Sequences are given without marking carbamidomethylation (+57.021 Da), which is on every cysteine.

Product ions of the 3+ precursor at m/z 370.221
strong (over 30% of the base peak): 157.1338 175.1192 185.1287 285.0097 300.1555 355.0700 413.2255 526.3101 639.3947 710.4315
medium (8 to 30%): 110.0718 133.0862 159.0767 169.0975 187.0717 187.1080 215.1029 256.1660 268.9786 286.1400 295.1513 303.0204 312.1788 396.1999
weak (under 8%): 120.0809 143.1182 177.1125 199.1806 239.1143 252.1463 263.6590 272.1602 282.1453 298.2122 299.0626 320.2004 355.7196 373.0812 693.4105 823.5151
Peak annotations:
y1 +R 175.1192
y2 +H 312.1788
y3 +T 413.2255
y4 +I 526.3101
y4^2 263.6590
y5 +L 639.3947
y5^2 320.2004
y6 +A 710.4315
y6^2 355.7196
y7 +L 823.5151
b2 +VD 215.1029
b3 +A 286.1400
y2-NH3 295.1513
y3-NH3 396.1999
y6-NH3 693.4105
a2 187.1080
internal AL-CO 157.1338
internal DA-CO 159.0767
internal AL 185.1287
internal DA 187.0717
internal TH 239.1143
internal ALA 256.1660
internal LAL 298.2122
internal DAL 300.1555
Imm-H 110.0718
Possible peptides: {"VDALALITHR": "99%"}
Chemical formula: C49H85N15O14
Matched intensity: 66%
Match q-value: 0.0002
Stretches of unproven order: V1-D2

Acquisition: Peptides were produced with trypsin as the protease. Recorded with HCD fragmentation (instrument: Q Exactive HF).